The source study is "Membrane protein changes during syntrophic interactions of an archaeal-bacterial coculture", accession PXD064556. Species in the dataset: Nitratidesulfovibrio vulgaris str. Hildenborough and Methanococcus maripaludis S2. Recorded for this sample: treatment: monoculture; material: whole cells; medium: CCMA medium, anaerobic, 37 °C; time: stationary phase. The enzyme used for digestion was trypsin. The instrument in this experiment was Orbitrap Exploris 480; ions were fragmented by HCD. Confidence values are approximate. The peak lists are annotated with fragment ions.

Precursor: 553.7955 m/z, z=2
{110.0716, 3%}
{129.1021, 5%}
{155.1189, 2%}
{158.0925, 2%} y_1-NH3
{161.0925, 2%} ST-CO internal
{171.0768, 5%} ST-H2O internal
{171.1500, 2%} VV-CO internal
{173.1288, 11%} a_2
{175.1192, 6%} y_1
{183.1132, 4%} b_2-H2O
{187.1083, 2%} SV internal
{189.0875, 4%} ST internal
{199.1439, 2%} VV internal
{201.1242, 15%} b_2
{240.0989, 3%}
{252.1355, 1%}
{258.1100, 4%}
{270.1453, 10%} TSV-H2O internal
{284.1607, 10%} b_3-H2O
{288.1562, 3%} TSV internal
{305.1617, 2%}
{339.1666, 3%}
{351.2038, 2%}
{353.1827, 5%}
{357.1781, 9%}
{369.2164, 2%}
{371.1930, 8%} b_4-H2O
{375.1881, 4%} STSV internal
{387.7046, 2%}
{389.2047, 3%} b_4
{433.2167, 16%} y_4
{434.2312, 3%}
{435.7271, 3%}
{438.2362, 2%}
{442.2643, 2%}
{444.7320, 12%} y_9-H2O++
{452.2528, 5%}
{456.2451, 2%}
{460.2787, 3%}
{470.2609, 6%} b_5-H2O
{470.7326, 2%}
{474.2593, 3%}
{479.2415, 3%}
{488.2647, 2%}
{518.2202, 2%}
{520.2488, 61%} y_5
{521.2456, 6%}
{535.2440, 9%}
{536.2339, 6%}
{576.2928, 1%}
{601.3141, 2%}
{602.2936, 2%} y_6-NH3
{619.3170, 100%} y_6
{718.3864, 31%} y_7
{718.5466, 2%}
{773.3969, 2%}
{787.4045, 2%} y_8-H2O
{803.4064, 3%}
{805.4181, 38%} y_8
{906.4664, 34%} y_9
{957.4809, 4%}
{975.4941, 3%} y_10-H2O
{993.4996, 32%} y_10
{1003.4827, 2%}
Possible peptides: {"ISTSVVSGNSR": "near certain, 99%"}
Modifications: none | Monoisotopic mass: 1105.5728 Da | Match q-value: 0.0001 | Species: Methanococcus maripaludis | Order not fixed by the main ion series: G8-S10